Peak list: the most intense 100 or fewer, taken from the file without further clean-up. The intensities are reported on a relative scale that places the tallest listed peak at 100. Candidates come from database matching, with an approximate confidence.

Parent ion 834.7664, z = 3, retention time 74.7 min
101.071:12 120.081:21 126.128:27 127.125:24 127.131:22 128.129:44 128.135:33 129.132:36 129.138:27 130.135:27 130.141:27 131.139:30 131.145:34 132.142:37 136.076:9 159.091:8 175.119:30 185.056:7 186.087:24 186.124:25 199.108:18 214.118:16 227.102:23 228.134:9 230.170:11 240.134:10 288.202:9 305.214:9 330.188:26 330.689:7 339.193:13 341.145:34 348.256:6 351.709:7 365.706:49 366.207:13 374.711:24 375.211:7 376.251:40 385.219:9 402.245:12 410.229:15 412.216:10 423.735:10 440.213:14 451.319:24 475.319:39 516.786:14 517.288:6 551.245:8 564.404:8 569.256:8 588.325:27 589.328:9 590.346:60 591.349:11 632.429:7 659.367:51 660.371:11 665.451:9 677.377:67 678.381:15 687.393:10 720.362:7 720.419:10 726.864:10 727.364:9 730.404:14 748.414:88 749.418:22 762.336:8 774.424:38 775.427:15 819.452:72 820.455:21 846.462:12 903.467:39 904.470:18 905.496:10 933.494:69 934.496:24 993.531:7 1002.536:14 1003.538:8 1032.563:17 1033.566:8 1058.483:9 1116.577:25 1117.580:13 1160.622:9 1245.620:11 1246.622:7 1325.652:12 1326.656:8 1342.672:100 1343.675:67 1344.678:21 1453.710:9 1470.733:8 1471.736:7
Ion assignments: 175.12 y1+ +R, 288.20 y2+ +L, 402.25 y3+ +N, 588.33 y4+ +W, 687.39 y5+ +V, 774.42 y6+ +S, 903.47 y7+ +E, 1002.54 y8+ +V, 1116.58 y9+ +N, 1245.62 y10+ +E, 1342.67 y11+ +P, 1470.73 y12+ +Q, 376.25 b1+ +(+304.21)-A, 475.32 b2+ +V, 590.35 b3+ +D, 677.38 b4+ +S, 748.41 b5+ +A, 819.45 b6+ +A, 933.49 b7+ +N, 1032.56 b8+ +V, 1160.62 b9+ +Q, 385.22 y3-NH3+, 1325.65 y11-NH3+, 1453.71 y12-NH3+, 726.86 y12-H2O++, 659.37 b4-H2O+, 730.40 b5-H2O+, 348.26 a1+, 720.42 a5+, 905.50 a7+, 186.09 int. AN, 186.12 int. NV-CO, 199.11 int. PE-CO, 214.12 int. NV, 227.10 int. PE, 228.13 int. VQ, 341.15 int. PEN, 440.21 int. PENV, 569.26 int. PENVE, 101.07 imm. Q, 159.09 imm. W, 305.21 intact tag, 126.13 reporter ion, 127.13 reporter ion, 127.13 reporter ion, 128.13 reporter ion, 128.14 reporter ion, 129.13 reporter ion, 129.14 reporter ion, 130.14 reporter ion, 130.14 reporter ion, 131.14 reporter ion, 131.15 reporter ion, 132.14 reporter ion, 589.33 y4+ iso1, 591.35 b3+ iso1, 660.37 b4-H2O+ iso1, 678.38 b4+ iso1, 727.36 y12-H2O++ iso1, 749.42 b5+ iso1, 775.43 y6+ iso1, 820.46 b6+ iso1, 904.47 y7+ iso1, 934.50 b7+ iso1, 1003.54 y8+ iso1, 1033.57 b8+ iso1, 1117.58 y9+ iso1, 1246.62 y10+ iso1, 1326.66 y11-NH3+ iso1, 1343.68 y11+ iso1, 1344.68 y11+ iso2, 1471.74 y12+ iso1
Potential peptides:
  (+304.21)-AVDSAANVQPENVESVWNLR [0.99]
Elemental formula: C102[13C]7H173N29[15N]2O36 | Theoretical neutral mass: 2501.2835 Da | Mass error: -2.4 ppm | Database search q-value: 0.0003 | Precursor neutral mass: 2501.277 Da | Order not fixed by the main ion series: none

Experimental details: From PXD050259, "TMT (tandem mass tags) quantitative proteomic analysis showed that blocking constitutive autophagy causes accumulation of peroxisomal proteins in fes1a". The sample originates from Arabidopsis thaliana. Sample details: material: seedlings; medium: MS solid medium. Peptides were produced with trypsin as the protease. The spectra come from Q Exactive HF, and fragmentation was by HCD.